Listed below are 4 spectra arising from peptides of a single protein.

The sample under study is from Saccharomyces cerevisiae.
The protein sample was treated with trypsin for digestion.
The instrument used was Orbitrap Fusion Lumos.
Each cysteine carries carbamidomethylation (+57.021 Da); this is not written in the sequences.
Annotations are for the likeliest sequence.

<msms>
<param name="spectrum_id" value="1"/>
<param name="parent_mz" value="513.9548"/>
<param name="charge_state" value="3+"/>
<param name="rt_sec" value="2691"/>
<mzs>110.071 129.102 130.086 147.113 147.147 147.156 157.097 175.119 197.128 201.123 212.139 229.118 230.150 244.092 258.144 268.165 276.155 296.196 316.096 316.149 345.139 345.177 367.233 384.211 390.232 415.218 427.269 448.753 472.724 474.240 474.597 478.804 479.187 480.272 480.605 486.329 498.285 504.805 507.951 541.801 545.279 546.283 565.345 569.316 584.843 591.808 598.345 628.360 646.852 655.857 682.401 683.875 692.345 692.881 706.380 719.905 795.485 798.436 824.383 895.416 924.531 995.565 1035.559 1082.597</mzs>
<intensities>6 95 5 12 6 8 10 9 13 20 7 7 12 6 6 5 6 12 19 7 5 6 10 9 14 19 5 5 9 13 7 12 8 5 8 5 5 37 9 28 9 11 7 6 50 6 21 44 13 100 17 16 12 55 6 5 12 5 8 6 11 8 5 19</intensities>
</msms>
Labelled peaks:
- 147.11: y1 +K
- 276.16: y2 +E
- 569.32: y4 +RH
- 682.40: y5 +I
- 795.49: y6 +I
- 924.53: y7 +E
- 995.57: y8 +A
- 498.29: y8^2
- 1082.60: y9 +S
- 541.80: y9^2
- 598.35: y10^2 +I
- 655.86: y11^2 +D
- 719.91: y12^2 +K
- 480.27: y12^3
- 230.15: b2 +TK
- 345.18: b3 +D
- 129.10: y1-18
- 130.09: y1-17
- 258.14: y2-18
- 646.85: y11-18^2
- 212.14: b2-18
- 507.95: p-18^3
- 316.15: internal DIS
- 110.07: imm H
- 480.61: y12^3 iso1
Rank 1: TKDISAEIIRHEK
How sure: very high
Lower-ranked matches: none

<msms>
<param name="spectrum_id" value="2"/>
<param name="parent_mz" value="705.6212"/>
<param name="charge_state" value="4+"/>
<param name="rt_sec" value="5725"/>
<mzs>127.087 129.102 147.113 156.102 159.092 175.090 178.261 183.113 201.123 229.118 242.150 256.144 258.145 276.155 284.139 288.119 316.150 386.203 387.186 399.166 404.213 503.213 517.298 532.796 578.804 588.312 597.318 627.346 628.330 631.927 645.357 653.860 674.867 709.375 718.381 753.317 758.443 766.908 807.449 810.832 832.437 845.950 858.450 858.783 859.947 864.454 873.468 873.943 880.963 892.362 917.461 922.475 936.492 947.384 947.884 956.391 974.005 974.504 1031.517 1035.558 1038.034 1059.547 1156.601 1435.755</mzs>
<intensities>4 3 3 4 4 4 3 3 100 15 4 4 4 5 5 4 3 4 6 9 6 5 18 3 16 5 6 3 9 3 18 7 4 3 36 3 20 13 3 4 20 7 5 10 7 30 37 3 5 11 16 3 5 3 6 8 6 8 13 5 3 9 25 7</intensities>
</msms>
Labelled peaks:
- 147.11: y1 +K
- 276.16: y2 +E
- 404.21: y3 +Q
- 517.30: y4 +L
- 645.36: y5 +Q
- 758.44: y6 +L
- 873.47: y7 +D
- 1059.55: y8 +W
- 1156.60: y9 +P
- 578.80: y9^2
- 864.45: y21^3
- 229.12: b2 +DI
- 316.15: b3 +S
- 387.19: b4 +A
- 1035.56: b9
- 832.44: b14^2
- 880.96: b15^2 +P
- 974.01: b16^2 +W
- 1031.52: b17^2 +D
- 129.10: y1-18
- 258.15: y2-18
- 386.20: y3-18
- 627.35: y5-18
- 628.33: y5-17
- 201.12: a2
- 242.15: internal LQ
- 256.14: internal PW-28
- 284.14: internal PW
- 288.12: internal SAE
- 399.17: internal PWD
- 159.09: imm W
- 974.50: b16^2 iso1
Rank 1: DISAEIIRHEKELEPWDLQLQEK
How sure: very high
Lower-ranked matches: none

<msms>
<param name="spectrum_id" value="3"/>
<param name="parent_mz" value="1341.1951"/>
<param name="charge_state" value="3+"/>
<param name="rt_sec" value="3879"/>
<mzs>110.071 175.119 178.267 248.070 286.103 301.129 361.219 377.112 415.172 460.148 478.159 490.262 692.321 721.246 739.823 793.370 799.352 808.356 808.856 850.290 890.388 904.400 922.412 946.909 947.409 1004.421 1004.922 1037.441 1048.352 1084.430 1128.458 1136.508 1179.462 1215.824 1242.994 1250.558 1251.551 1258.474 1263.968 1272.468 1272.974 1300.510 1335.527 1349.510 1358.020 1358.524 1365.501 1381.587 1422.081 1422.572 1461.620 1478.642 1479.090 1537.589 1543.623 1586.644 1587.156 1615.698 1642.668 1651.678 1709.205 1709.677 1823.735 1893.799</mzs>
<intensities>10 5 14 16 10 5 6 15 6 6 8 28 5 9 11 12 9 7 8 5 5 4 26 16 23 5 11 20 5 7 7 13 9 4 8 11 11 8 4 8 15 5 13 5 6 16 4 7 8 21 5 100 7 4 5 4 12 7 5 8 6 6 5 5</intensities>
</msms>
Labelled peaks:
- 175.12: y1 +R
- 361.22: y3 +VS
- 490.26: y4 +E
- 692.32: y6 +SD
- 793.37: y7 +T
- 922.41: y8 +E
- 1037.44: y9 +D
- 1136.51: y10 +V
- 1250.56: y11 +N
- 1381.59: y12 +M
- 1478.64: y13 +P
- 739.82: y13^2
- 1615.70: y14 +H
- 808.36: y14^2
- 946.91: y16^2 +NY
- 1004.42: y17^2 +D
- 1084.43: y18^2 +C
- 1242.99: y21^2 +ETS
- 1300.51: y22^2 +D
- 1358.02: y23^2 +D
- 1422.08: y24^2 +K
- 1586.64: y27^2 +SEI
- 1215.82: y31^3
- 248.07: b2 +SC
- 377.11: b3 +E
- 478.16: b4 +T
- 721.25: b6 +QD
- 850.29: b7 +E
- 1179.46: b10 +SEI
- 1422.57: b12 +KD
- 1537.59: b13 +D
- 1272.47: b21^2
- 904.40: y8-18
- 1461.62: y13-17
- 799.35: y14-18^2
- 1349.51: y23-17^2
- 1642.67: y28-17^2
- 460.15: b4-18
- 1048.35: b9-18
- 1263.97: b21-17^2
- 1335.53: p-17^3
- 301.13: internal YH
- 415.17: internal NYH
- 110.07: imm H
- 808.86: y14^2 iso1
- 947.41: y16^2 iso1
- 1004.92: y17^2 iso1
- 1251.55: y11 iso1
- 1272.97: b21^2 iso1
- 1358.52: y23^2 iso1
- 1587.16: y27^2 iso1
Rank 1: SCETQDESEIKDDETSCDNYHPMNVDETSDEVSR
How sure: very high
Lower-ranked matches: none

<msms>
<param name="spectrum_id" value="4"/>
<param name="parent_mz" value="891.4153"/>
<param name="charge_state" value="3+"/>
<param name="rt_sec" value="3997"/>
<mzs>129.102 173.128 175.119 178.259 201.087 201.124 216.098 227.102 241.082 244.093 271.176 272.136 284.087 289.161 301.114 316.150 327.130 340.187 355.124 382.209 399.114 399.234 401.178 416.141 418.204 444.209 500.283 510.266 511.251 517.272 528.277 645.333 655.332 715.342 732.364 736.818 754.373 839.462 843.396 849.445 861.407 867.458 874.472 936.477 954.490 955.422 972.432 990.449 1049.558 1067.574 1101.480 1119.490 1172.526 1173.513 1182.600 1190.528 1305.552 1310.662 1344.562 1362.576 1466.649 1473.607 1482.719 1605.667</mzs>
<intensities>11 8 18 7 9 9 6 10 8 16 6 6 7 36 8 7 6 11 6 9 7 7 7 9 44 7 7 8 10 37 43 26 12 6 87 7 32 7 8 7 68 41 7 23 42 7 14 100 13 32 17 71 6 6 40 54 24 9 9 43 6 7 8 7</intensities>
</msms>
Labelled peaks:
- 175.12: y1 +R
- 289.16: y2 +N
- 418.20: y3 +E
- 517.27: y4 +V
- 645.33: y5 +Q
- 732.36: y6 +S
- 861.41: y7 +E
- 990.45: y8 +E
- 1119.49: y9 +E
- 1190.53: y10 +A
- 1305.55: y11 +D
- 1362.58: y12 +G
- 1605.67: y14 +DQ
- 271.18: b3 +KAA
- 399.23: b4 +Q
- 528.28: b5 +E
- 754.37: b7 +PE
- 867.46: b8 +L
- 954.49: b9 +S
- 1067.57: b10 +L
- 1182.60: b11 +D
- 1310.66: b12 +Q
- 1482.72: b14 +GD
- 272.14: y2-17
- 401.18: y3-17
- 715.34: y6-17
- 843.40: y7-18
- 972.43: y8-18
- 1101.48: y9-18
- 1172.53: y10-18
- 1344.56: y12-18
- 1473.61: y13-17
- 736.82: y13-18^2
- 382.21: b4-17
- 510.27: b5-18
- 511.25: b5-17
- 849.45: b8-18
- 936.48: b9-18
- 1049.56: b10-18
- 500.28: a5
- 839.46: a8
- 173.13: internal LS-28
- 201.09: internal AE
- 201.12: internal LS
- 216.10: internal SQ
- 227.10: internal EP
- 244.09: internal DQ
- 301.11: internal DQG
- 316.15: internal SLD
- 340.19: internal PEL
- 416.14: internal DQGD
- 444.21: internal SLDQ
- 655.33: internal PELSLD
Rank 1: KAAQEPELSLDQGDAEEESQVENR
How sure: very high
Lower-ranked matches: none

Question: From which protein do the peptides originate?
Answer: Structural maintenance of chromosomes protein (SMC4, A7A0Z0).

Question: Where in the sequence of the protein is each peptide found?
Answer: KAAQEPELSLDQGDAEEESQVENR (13-36), TKDISAEIIRHEK (544-556), DISAEIIRHEKELEPWDLQLQEK (546-568), SCETQDESEIKDDETSCDNYHPMNVDETSDEVSR (1153-1186).

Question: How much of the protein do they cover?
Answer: The covered part amounts to 83 of 1418 residues (6%).